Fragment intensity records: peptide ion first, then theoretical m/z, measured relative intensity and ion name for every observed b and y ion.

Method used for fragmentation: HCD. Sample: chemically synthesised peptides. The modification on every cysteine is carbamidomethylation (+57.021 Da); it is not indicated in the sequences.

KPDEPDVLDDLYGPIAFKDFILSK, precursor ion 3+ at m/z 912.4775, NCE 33
147.113; 34 <y1>,
226.155; 25 <b2>,
234.145; 89 <y2>,
341.182; 20 <b3>,
347.229; 44 <y3>,
391.190; 6 <b7++>,
447.732; 7 <b8++>,
460.313; 11 <y4>,
470.225; 35 <b4>,
499.289; 6 <y8++>,
505.245; 9 <b9++>,
534.808; 16 <y9++>,
562.759; 39 <b10++>,
607.381; 25 <y5>,
619.301; 9 <b11++>,
639.876; 70 <y11++>,
668.387; 72 <y12++>,
682.304; 27 <b6>,
722.408; 43 <y6>,
749.919; 35 <y13++>,
781.373; 62 <b7>,
806.461; 10 <y14++>,
834.412; 5 <b15++>,
850.503; 27 <y7>,
863.974; 5 <y15++>,
894.457; 19 <b8>,
997.572; 53 <y8>,
1009.484; 20 <b9>,
1065.026; 17 <b19++>,
1068.609; 68 <y9>,
1124.511; 100 <b10>,
1133.604; 26 <y20++>,
1138.560; 10 <b20++>,
1181.693; 18 <y10>,
1195.102; 7 <b21++>,
1237.595; 72 <b11>,
1255.639; 6 <y22++>,
1278.746; 46 <y11>,
1304.165; 13 <y23++>,
1335.767; 67 <y12>,
1400.658; 37 <b12>,
1457.679; 38 <b13>,
1498.830; 22 <y13>,
1667.816; 6 <b15>

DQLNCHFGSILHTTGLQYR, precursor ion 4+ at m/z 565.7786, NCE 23
175.119; 1 <y1>,
244.093; 37 <b2>,
338.182; 1 <y2>,
357.177; 5 <b3>,
384.658; 1 <b6++>,
419.725; 1 <y7++>,
466.241; 1 <y3>,
471.220; 1 <b4>,
474.891; 1 <b12+++>,
488.254; 2 <y8++>,
498.268; 1 <y13+++>,
508.574; 1 <b13+++>,
542.256; 4 <b14+++>,
543.955; 2 <y14+++>,
544.796; 1 <y9++>,
597.298; 8 <y15+++>,
601.338; 1 <y10++>,
635.313; 43 <y16+++>,
644.854; 1 <y11++>,
673.007; 100 <y17+++>,
715.693; 1 <y18+++>,
737.394; 3 <y6>,
746.899; 3 <y13++>,
838.442; 2 <y7>,
895.444; 1 <y15++>

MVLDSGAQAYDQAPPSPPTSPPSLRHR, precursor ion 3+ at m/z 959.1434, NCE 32
175.119; 26 <y1>,
231.116; 81 <b2>,
312.178; 5 <y2>,
344.200; 8 <b3>,
383.228; 2 <y6++>,
431.754; 20 <y7++>,
459.227; 8 <b4>,
475.270; 5 <y8++>,
525.794; 3 <y9++>,
546.259; 3 <b5>,
574.320; 8 <y10++>,
603.281; 2 <b6>,
622.847; 57 <y11++>,
666.363; 5 <y12++>,
674.318; 4 <b7>,
714.889; 13 <y13++>,
763.415; 100 <y14++>,
798.934; 19 <y15++>,
802.376; 2 <b8>,
862.501; 5 <y7>,
862.963; 71 <y16++>,
873.413; 3 <b9>,
920.477; 16 <y17++>,
1002.008; 26 <y18++>,
1037.527; 31 <y19++>,
1101.556; 24 <y20++>,
1137.075; 15 <y21++>,
1165.585; 36 <y22++>,
1209.101; 57 <y23++>,
1244.686; 4 <y11>,
1266.615; 65 <y24++>,
1323.157; 71 <y25++>,
1350.599; 2 <b13>,
1372.691; 7 <y26++>,
1525.823; 3 <y14>

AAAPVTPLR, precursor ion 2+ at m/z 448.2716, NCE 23
143.081; 11 <b2>,
175.119; 1 <y1>,
214.119; 11 <b3>,
293.190; 1 <y5++>,
311.171; 1 <b4>,
341.716; 100 <y6++>,
377.235; 32 <y7++>,
385.256; 4 <y3>,
410.240; 1 <b5>,
412.753; 1 <y8++>,
486.303; 10 <y4>,
511.287; 1 <b6>,
585.372; 6 <y5>,
682.425; 40 <y6>,
753.462; 6 <y7>,
824.499; 1 <y8>

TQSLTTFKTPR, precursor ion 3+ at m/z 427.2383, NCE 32
136.589; 1 <y2++>,
175.119; 22 <y1>,
187.113; 1 <y3++>,
230.114; 51 <b2>,
251.161; 8 <y4++>,
272.172; 57 <y2>,
317.146; 5 <b3>,
324.695; 25 <y5++>,
373.219; 94 <y3>,
375.219; 47 <y6++>,
425.743; 100 <y7++>,
430.230; 1 <b4>,
454.248; 1 <b8++>,
482.285; 25 <y8++>,
501.314; 93 <y4>,
525.801; 73 <y9++>,
589.830; 4 <y10++>,
648.383; 81 <y5>,
749.430; 66 <y6>,
850.478; 75 <y7>,
963.562; 5 <y8>,
1050.594; 2 <y9>

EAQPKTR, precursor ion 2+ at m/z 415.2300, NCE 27
175.119; 14 <y1>,
201.087; 2 <b2>,
251.161; 15 <y4++>,
276.167; 7 <y2>,
315.190; 2 <y5++>,
329.146; 3 <b3>,
350.709; 7 <y6++>,
404.262; 3 <y3>,
501.314; 100 <y4>,
629.373; 11 <y5>

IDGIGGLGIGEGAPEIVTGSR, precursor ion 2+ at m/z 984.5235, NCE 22
175.119; 10 <y1>,
286.140; 8 <b3>,
319.172; 13 <y3>,
399.224; 7 <b4>,
420.220; 30 <y4>,
513.267; 22 <b6>,
519.289; 22 <y5>,
626.351; 24 <b7>,
683.372; 20 <b8>,
756.904; 8 <y16++>,
785.415; 39 <y17++>,
796.456; 47 <b9>,
858.468; 86 <y8>,
870.468; 31 <y19++>,
929.505; 11 <y9>,
982.520; 20 <b11>,
986.527; 50 <y10>,
1110.579; 34 <b13>,
1172.591; 100 <y12>,
1285.675; 22 <y13>,
1342.696; 52 <y14>,
1569.823; 20 <y17>

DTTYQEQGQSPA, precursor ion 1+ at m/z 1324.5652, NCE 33
187.108; 83 <y2>,
217.082; 7 <b2>,
274.140; 32 <y3>,
318.130; 49 <b3>,
481.193; 47 <b4>,
587.278; 25 <y6>,
609.251; 59 <b5>,
716.321; 9 <y7>,
738.294; 100 <b6>,
866.353; 26 <b7>,
923.374; 36 <b8>,
1051.433; 9 <b9>,
1138.465; 17 <b10>

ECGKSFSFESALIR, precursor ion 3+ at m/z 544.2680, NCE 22
175.119; 7 <y1>,
201.147; 1 <y3++>,
236.666; 2 <y4++>,
280.182; 13 <y5++>,
288.203; 16 <y2>,
290.081; 7 <b2>,
344.703; 6 <y6++>,
347.102; 1 <b3>,
355.152; 1 <b6++>,
398.668; 2 <b7++>,
401.287; 30 <y3>,
418.237; 13 <y7++>,
461.753; 4 <y8++>,
472.203; 5 <b8++>,
472.324; 29 <y4>,
475.197; 1 <b4>,
535.287; 1 <y9++>,
536.724; 11 <b9++>,
559.356; 100 <y5>,
562.229; 7 <b5>,
578.803; 1 <y10++>,
580.240; 4 <b10++>,
615.758; 2 <b11++>,
642.851; 2 <y11++>,
671.362; 29 <y12++>,
688.399; 39 <y6>,
709.297; 1 <b6>,
728.842; 1 <b13++>,
751.377; 4 <y13++>,
796.329; 3 <b7>,
835.467; 7 <y7>,
922.499; 2 <y8>,
943.398; 2 <b8>,
1072.440; 1 <b9>,
1156.600; 1 <y10>,
1230.510; 1 <b11>

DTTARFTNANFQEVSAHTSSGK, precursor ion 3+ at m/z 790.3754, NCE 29
147.113; 26 <y1>,
204.134; 10 <y2>,
217.082; 18 <b2>,
291.166; 4 <y3>,
308.656; 6 <y6++>,
344.175; 4 <y7++>,
378.198; 14 <y4>,
387.691; 14 <y8++>,
437.225; 13 <y9++>,
454.217; 10 <b8++>,
479.246; 33 <y5>,
489.736; 17 <b9++>,
501.746; 6 <y10++>,
545.268; 16 <b5>,
546.757; 14 <b10++>,
565.775; 9 <y11++>,
616.305; 30 <y6>,
620.291; 38 <b11++>,
639.310; 15 <y12++>,
684.321; 5 <b12++>,
687.342; 29 <y7>,
692.336; 11 <b6>,
696.331; 4 <y13++>,
748.842; 27 <b13++>,
774.374; 100 <y8>,
793.384; 18 <b7>,
873.442; 58 <y9>,
877.411; 6 <b16++>,
907.427; 29 <b8>,
978.464; 40 <b9>,
996.464; 7 <b18++>,
1002.485; 67 <y10>,
1092.507; 73 <b10>,
1130.544; 25 <y11>,
1239.575; 21 <b11>,
1277.612; 8 <y12>